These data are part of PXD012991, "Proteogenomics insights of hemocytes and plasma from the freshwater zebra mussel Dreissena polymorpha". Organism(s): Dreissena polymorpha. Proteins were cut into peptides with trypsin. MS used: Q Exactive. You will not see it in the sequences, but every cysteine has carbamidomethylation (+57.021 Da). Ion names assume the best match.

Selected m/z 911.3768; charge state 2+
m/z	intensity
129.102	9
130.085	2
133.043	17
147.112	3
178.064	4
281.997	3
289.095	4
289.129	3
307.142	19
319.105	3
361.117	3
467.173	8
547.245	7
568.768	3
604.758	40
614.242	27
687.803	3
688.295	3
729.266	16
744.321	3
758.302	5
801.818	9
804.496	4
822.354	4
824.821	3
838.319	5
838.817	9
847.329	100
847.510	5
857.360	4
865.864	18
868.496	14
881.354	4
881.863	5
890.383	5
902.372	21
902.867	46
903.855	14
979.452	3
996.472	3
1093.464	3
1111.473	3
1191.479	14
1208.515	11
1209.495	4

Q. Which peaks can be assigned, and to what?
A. y1 147.112, y2 307.142, y3 467.173, y4 614.242, y5 729.266, y10 2+ 687.803, b3 319.105, b7 822.354, b9 1093.464, b9 2+ 547.245, b10 1208.515, b10 2+ 604.758, b12 2+ 758.302, b13 2+ 838.319, y1-H2O 129.102, y1-NH3 130.085, y2-H2O 289.129, b10-NH3 1191.479, precursor-H2O 2+ 902.372, precursor-NH3 2+ 902.867, internal ACE 361.117, immonium C(cam) 133.043, b13 2+ M+1 838.817

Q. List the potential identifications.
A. SACEAFRRDDFCCK
Reliability: 0.99
Alternative assignments: nothing close

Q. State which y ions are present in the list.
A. y1, y2, y3, y4, y5 and y10.